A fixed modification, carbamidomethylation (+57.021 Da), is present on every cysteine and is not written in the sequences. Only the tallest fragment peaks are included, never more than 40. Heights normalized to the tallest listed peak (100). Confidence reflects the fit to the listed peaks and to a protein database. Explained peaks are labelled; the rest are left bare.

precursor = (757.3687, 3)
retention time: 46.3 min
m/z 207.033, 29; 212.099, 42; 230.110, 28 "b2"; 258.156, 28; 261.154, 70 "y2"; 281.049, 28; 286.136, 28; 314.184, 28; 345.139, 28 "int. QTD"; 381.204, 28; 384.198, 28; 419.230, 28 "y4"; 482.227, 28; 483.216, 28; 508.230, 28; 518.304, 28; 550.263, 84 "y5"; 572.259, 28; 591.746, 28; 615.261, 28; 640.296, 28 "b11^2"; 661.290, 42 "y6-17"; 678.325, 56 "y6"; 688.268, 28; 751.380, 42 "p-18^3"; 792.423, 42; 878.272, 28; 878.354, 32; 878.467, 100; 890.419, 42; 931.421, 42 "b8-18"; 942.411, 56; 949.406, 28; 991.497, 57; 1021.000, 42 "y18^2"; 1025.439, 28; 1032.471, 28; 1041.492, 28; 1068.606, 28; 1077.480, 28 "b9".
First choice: TQTDKPYDQTTISLQMGTNK (strong, 90%)
Molecular formula: C95H156N26O36S
Precursor error: -2.4 ppm
Backbone bonds with an ion: 7 of 19
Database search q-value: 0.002
Source protein: Calponin (LOC110490889, A0A8K9VDE1)
Taxon: Oncorhynchus mykiss
Observed mass: 2269.084 Da
Order taken from the database: T1-Q2, T3-Q9, I12-L14, G17-T18, N19-K20

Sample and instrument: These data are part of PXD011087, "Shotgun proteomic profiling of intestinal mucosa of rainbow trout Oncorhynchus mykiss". Source organism: Oncorhynchus mykiss. Posterior intestinal mucosa scraped, pooled from 3 fish, lysed in urea/thiourea/CHAPS buffer, FASP digestion with trypsin/Lys-C, iRT peptides spiked; microflow C18 LC on TripleTOF 5600+, information-dependent acquisition (Top-40) for library, SWATH for quantification. The sample was digested using trypsin. Mass spectrometer: TripleTOF 5600.